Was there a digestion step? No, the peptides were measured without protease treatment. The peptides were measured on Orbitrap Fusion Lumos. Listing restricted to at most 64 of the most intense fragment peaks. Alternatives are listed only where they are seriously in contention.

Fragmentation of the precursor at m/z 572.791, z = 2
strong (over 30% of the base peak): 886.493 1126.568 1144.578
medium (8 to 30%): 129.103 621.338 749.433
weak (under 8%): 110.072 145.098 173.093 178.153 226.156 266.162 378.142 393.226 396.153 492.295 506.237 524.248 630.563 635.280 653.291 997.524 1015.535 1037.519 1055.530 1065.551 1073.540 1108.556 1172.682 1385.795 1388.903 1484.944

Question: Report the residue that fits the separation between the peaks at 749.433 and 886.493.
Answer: Delta = 137.060; match: histidine (H) (residue mass 137.059).

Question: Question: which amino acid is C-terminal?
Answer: It is alanine (A).

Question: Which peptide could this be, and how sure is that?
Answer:
1) EEHKEVFRA: very strong, 99%

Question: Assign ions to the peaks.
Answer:
110.07	Imm-H
378.14	b3-H2O
393.23	y3
396.15	b3
492.30	y4
506.24	b4-H2O
524.25	b4
621.34	y5
635.28	b5-H2O
653.29	b5
749.43	y6
886.49	y7
997.52	y8-H2O
1015.54	y8
1037.52	b8-H2O
1055.53	b8
1144.58	precursor